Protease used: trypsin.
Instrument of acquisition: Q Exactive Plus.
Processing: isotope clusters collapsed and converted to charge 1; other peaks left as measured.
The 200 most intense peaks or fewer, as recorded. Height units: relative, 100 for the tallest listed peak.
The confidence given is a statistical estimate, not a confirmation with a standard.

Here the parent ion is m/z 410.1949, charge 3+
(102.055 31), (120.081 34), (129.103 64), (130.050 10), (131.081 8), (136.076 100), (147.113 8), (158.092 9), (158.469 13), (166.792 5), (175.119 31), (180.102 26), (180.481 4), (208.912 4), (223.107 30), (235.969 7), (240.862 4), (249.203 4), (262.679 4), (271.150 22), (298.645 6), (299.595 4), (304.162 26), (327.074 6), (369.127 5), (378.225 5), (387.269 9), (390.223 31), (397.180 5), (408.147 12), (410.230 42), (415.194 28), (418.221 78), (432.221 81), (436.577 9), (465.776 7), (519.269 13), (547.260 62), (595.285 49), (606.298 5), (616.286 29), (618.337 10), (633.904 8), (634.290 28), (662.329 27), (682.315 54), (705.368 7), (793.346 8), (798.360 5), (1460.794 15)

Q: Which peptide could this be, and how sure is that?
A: RGGFESYQER (0.99)

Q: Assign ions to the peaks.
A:
102.055: Imm-E
120.081: Imm-F
136.076: Imm-Y
158.092: y1-NH3
175.119: y1
271.150: b3
304.162: y2
390.223: a4
397.180: y6-H2O++
415.194: y3-NH3
418.221: b4
432.221: y3
519.269: a5
547.260: b5
595.285: y4
606.298: a6
616.286: b6-H2O
634.290: b6
682.315: y5
793.346: y6-H2O

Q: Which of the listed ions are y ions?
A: y1, y2, y3, y4 and y5.

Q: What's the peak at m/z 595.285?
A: You are looking at y4 at m/z 595.285, which corresponds to the last 4 residues (YQER), charge 1+.

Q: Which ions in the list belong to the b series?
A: b3, b4, b5 and b6.